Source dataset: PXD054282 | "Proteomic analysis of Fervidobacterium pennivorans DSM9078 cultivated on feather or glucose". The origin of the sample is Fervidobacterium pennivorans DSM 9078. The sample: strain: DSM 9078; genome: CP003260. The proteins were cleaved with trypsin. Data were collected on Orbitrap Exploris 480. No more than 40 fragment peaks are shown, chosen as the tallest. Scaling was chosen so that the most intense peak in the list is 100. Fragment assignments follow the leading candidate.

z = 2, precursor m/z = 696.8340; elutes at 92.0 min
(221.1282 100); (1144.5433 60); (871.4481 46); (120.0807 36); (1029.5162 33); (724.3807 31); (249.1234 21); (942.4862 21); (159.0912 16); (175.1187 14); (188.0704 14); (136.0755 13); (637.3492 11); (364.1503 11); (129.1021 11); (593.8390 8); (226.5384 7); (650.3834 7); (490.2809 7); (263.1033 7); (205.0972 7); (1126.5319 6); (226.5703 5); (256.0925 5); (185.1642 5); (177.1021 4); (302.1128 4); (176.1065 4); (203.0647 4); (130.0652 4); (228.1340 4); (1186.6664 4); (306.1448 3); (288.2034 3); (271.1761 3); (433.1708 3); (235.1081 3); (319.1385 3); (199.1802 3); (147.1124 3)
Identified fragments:
y1 175.1187
y2 288.2034
y4 490.2809
y5 637.3492
y6 724.3807
y7 871.4481
y8 942.4862
y9 1029.5162
y10 1144.5433
b2 249.1234
b3 364.1503
y2-NH3 271.1761
y10-H2O 1126.5319
b4-H2O 433.1708
a2 221.1282
internal-DS 203.0647
internal-FS 235.1081
internal-FD 263.1033
internal-SAF 306.1448
imm F 120.0807
First choice: TFDSAFSFAMIR
Confidence in the match: secure, 99%
Competing matches: none in contention
Mods: none
Calculated mass: 1391.6544 Da
Intensity explained: 77%
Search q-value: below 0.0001
Protein: 3-oxoacid CoA-transferase, B subunit (Ferpe_0537, H9UAY2)
Protein positions: 83-94
Species: Fervidobacterium pennivorans
Neutral mass: 1391.653 Da
Cleavage: one end was not made by the enzyme